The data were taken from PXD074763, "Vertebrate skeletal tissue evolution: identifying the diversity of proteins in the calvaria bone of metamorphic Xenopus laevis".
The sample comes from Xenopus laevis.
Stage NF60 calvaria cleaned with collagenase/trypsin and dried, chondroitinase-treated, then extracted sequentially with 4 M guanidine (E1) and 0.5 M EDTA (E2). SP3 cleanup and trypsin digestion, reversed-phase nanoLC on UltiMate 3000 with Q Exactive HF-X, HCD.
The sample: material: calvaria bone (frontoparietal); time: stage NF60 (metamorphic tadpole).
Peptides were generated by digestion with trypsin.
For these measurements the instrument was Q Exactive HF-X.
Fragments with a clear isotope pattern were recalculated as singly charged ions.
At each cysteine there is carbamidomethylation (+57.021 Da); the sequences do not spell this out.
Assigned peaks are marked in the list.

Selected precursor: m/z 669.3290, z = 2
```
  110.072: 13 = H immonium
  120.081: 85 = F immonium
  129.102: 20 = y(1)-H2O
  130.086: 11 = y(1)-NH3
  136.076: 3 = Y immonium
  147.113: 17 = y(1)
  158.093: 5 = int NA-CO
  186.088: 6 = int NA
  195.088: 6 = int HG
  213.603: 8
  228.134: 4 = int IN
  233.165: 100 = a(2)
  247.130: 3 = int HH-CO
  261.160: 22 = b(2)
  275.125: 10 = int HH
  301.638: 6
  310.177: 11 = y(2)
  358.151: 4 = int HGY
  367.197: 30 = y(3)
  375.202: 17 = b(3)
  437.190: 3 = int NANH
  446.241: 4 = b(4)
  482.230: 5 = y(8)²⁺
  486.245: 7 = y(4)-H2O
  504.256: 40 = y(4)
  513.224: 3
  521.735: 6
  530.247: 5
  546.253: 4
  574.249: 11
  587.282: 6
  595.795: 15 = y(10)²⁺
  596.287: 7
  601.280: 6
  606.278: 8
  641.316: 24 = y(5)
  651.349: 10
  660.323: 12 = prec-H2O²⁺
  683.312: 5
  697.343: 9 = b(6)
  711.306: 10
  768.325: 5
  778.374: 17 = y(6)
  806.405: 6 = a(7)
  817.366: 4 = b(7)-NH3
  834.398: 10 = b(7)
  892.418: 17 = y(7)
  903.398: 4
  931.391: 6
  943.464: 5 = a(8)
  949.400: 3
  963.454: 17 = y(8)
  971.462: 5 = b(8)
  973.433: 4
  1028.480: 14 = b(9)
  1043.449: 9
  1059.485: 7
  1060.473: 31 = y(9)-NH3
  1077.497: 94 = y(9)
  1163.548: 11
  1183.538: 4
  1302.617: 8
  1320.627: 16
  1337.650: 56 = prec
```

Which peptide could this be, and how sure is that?
FINANHHHGYK, 99%

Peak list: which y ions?
y1, y2, y3, y4, y5, y6, y7, y8, y9 and y10.

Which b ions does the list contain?
b2, b3, b4, b6, b7, b8 and b9.

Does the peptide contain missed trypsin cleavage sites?
No site was missed.